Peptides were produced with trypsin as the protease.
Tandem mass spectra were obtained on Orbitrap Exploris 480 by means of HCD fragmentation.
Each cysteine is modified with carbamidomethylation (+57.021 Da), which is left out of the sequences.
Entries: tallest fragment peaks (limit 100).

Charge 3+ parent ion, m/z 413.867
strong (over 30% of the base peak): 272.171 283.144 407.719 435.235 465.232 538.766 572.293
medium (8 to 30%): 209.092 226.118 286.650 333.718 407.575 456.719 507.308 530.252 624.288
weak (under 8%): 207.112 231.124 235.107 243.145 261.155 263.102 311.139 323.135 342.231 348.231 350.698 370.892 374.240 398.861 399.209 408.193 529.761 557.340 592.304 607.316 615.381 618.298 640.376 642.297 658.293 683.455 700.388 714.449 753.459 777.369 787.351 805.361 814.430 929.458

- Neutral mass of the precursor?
  The expression (m/z − 1.00728) × 3 evaluates to 1238.579 Da.

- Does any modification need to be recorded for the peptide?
  None.

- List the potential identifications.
  YFDNKHYPR
Probability correct: 0.99

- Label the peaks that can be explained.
  235.107 → int. FD-CO
243.145 → int. NK
263.102 → int. FD
272.171 → y2
283.144 → a2
286.650 → y4(2+)
311.139 → b2
350.698 → y5(2+)
399.209 → y6-NH3(2+)
407.719 → y6(2+)
408.193 → prec-NH3(3+)
435.235 → y3
456.719 → y7-NH3(2+)
465.232 → y7(2+)
529.761 → y8-H2O(2+)
530.252 → y8-NH3(2+)
538.766 → y8(2+)
572.293 → y4
700.388 → y5
777.369 → a6
787.351 → b6-H2O
805.361 → b6
814.430 → y6
929.458 → y7

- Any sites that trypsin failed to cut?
  1 found, after K5.

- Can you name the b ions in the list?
  b2 and b6.

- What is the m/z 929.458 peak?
  Ion y7 is the peak at m/z 929.458: the last 7 residues (DNKHYPR), charge 1+.